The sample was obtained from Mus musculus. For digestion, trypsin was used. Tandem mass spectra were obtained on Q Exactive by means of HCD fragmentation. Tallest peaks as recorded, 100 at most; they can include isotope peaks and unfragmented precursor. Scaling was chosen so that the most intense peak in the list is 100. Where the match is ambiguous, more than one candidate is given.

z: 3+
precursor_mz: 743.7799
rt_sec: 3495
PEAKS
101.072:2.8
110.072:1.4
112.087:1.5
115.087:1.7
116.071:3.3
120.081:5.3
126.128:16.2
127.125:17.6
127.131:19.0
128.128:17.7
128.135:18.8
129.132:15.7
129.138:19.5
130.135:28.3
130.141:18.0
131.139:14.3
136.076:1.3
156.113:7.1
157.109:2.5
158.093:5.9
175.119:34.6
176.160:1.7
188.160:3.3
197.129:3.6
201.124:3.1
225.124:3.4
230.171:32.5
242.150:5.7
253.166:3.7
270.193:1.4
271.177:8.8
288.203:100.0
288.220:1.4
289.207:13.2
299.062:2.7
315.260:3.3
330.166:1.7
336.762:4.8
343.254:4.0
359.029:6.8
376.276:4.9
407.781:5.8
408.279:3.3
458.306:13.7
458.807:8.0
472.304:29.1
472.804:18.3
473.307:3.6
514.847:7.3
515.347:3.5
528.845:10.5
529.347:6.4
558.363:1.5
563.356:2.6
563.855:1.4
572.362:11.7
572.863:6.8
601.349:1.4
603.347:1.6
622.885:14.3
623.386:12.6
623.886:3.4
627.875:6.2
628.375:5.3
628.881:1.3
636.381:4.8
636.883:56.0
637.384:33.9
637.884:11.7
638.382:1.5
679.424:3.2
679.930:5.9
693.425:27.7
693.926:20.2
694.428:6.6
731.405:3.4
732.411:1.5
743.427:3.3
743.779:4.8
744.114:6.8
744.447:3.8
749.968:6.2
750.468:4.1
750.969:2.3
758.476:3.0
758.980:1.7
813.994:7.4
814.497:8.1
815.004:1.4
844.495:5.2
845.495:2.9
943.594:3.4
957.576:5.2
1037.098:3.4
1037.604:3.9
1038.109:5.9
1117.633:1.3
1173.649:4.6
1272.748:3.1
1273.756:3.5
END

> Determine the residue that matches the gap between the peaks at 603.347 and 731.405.
Delta = 128.058; match: glutamine (Q) (residue mass 128.059).

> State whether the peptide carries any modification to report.
Yes. To be listed: a TMT 6/10/11-plex tag on the N-terminus and a TMT 6/10/11-plex tag on K2.

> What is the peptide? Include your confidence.
(tmt)-LK(tmt)NELSELLQLSDIR (near certain, 99%)

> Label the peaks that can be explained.
288.20 = y2, 636.88 = b7^2+, 175.12 = y1, 637.38 = b7^2+ M+1, 230.17 = intact tag, 472.30 = b4^2+, 130.14 = reporter, 693.43 = b8^2+, 693.93 = b8^2+ M+1, 129.14 = reporter, 127.13 = reporter, 128.14 = reporter, 472.80 = b4^2+ M+1, 130.14 = reporter, 128.13 = reporter, 127.13 = reporter, 126.13 = reporter, 129.13 = reporter, 131.14 = reporter, 289.21 = y2 M+1, 637.88 = b7^2+ M+2, 572.36 = b6^2+, 528.85 = b5^2+, 271.18 = y2-NH3, 814.50 = b10^2+ M+1, 813.99 = b10^2+, 744.11 = precursor^3+ M+1, 572.86 = b6^2+ M+1, 694.43 = b8^2+ M+2, 529.35 = b5^2+ M+1, 627.88 = b7-H2O^2+, 749.97 = b9^2+, 158.09 = y1-NH3, 407.78 = b3^2+, 242.15 = int(LQ), 628.38 = b7-H2O^2+ M+1, 957.58 = y8, 844.50 = y7, 743.78 = precursor^3+, 1173.65 = y10, 750.47 = b9^2+ M+1, 343.25 = b1, 744.45 = precursor^3+ M+2, 473.31 = b4^2+ M+2, 1273.76 = b7 M+1, 943.59 = b4, 731.41 = y6, 315.26 = a1, 408.28 = b3^2+ M+1, 201.12 = int(LS), 1272.75 = b7, 845.50 = y7 M+1, 101.07 = imm(Q), 563.36 = b6-H2O^2+, 157.11 = y1-H2O, 750.97 = b9^2+ M+2, 330.17 = int(ELS), 603.35 = y5, 638.38 = b7^2+ M+3, 112.09 = imm(R-NH3), 732.41 = y6 M+1, 270.19 = y2-H2O, 815.00 = b10^2+ M+2, 563.86 = b6-H2O^2+ M+1, 601.35 = int(K(tmt)NE), 628.88 = b7-H2O^2+ M+2